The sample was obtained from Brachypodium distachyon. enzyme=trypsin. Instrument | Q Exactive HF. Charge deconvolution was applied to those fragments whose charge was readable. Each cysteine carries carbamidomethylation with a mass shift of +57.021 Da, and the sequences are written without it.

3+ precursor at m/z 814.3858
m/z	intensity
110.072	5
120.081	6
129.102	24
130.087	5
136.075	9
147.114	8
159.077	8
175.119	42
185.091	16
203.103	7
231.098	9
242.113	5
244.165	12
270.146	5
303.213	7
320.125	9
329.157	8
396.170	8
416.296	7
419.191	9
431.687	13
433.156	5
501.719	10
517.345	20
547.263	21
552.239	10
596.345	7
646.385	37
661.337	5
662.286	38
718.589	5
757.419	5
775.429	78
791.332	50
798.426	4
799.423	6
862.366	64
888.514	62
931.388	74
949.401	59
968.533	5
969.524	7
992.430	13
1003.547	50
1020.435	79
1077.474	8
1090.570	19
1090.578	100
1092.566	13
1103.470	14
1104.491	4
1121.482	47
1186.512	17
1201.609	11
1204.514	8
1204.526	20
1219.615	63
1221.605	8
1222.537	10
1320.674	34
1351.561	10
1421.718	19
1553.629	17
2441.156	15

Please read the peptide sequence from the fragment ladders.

The 3+ precursor at m/z 814.3858 corresponds to a neutral mass of 2440.136 Da.

y-ion series, C-terminus onward, starting at 19.018 (water plus a proton):
y1 175.119: +156.101 = R
y2 303.213: +128.094 = K
y3 416.296: +113.083 = L/I
y4 517.345: +101.049 = T
y5 646.385: +129.040 = E
y6 775.429: +129.044 = E
y7 888.514: +113.085 = L/I
y8 1003.547: +115.033 = D
y9 1090.578: +87.031 = S
y10 1219.615: +129.037 = E
y11 1320.674: +101.059 = T
y12 1421.718: +101.044 = T
Beyond the last y ion, up to the whole peptide (MH+): 1019.42 = residues not identified by this step

Series: b; read from: N-terminus; start: a proton (1.007):
b(n) 329.157: +328.150 = residues not identified by this step
b(n) 547.263: +218.106 = a gap (could be A + F, in either order)
b(n) 662.286: +115.023 = D
b(n) 791.332: +129.046 = E
b(n) 862.366: +71.034 = A
b(n) 949.401: +87.035 = S
b(n) 1020.435: +71.034 = A
b(n) 1121.482: +101.047 = T
b(n) 1222.537: +101.055 = T
b(n) 1351.561: +129.024 = E
b(n) 1553.629: +202.068 = a gap (could be A + M, or D + S, in either order)

The steps fix <328.150><218.106>DEASATTESDLEETLKR, where a mass stands for residues that they leave open. Each L may be isoleucine.

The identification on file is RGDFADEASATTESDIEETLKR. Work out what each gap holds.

328.150 = RGD (calculated 328.150)
218.106 = FA (calculated 218.106)
Its calculated mass is 2440.135 Da, and the precursor gives 2440.136.

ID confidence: 99%
Peak identities: imm. F (120.081) | AS internal (159.077) | y1 (175.119) | TT-H2O internal (185.091) | TT internal (203.103) | TE internal (231.098) | y2 (303.213) | GDF internal (320.125) | b3 (329.157) | b7²⁺ (396.170) | y3 (416.296) | b8²⁺ (431.687) | TESD internal (433.156) | b10-H2O²⁺ (501.719) | y4 (517.345) | b5 (547.263) | b11-H2O²⁺ (552.239) | y5 (646.385) | b6 (662.286) | y6-H2O (757.419) | y6 (775.429) | b7 (791.332) | b8 (862.366) | y7 (888.514) | b9-H2O (931.388) | b9 (949.401) | y8 (1003.547) | b10 (1020.435) | y9 (1090.578) | b11-H2O (1103.470) | b11 (1121.482) | y10-H2O (1201.609) | b12-H2O (1204.526) | y10 (1219.615) | b12 (1222.537) | y11 (1320.674) | b13 (1351.561) | y12 (1421.718) | b15 (1553.629)